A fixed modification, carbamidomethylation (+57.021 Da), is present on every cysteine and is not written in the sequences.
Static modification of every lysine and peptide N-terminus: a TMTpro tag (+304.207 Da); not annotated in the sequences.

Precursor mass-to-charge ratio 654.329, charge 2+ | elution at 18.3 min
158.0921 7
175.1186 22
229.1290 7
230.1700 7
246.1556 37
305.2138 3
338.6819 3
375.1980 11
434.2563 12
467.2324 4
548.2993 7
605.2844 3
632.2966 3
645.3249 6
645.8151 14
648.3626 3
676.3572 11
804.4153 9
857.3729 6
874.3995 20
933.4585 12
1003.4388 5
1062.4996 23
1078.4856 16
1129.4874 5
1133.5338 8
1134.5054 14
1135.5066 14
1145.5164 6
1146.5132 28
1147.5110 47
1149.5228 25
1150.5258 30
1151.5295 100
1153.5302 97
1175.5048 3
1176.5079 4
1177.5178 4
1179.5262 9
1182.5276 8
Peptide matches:
1) ENQQEEAR | 0.99
Modified residues: only the fixed ones
Molecular formula: C46[13C]7H87N15[15N]2O21
Source protein: 4-aminobutyrate aminotransferase, mitochondrial (ABAT, P80404)
Species: Homo sapiens
Order taken from the database: none
Ion assignments: y_1 = 175.1186, y_2 = 246.1556, y_3 = 375.1980, y_5 = 632.2966, y_7 = 874.3995, b_1 = 434.2563, b_2 = 548.2993, b_3 = 676.3572, b_4 = 804.4153, b_5 = 933.4585, b_6 = 1062.4996, b_7 = 1133.5338, y_1-NH3 = 158.0921, y_2-NH3 = 229.1290, y_7-NH3 = 857.3729, a_3 = 648.3626, parent-H2O++ = 645.3249, parent-NH3++ = 645.8151, intact tag = 305.2138

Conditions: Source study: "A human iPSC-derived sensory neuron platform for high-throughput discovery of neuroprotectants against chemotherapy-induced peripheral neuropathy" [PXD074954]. Sample: Homo sapiens. SDS lysis, reduction/alkylation, methanol/chloroform precipitation, Lys-C/trypsin digestion, Fe-NTA phosphopeptide enrichment, TMTpro 18plex labelling, high-pH reversed-phase fractionation into 24 fractions, LC-MS/MS on Orbitrap Ascend. Experimental condition: run type: fraction series; extract: Fe-NTA phosphopeptide enrichment; fraction: 17. Protease for the digest: trypsin. The instrument was Orbitrap Ascend, and the fragmentation method was HCD.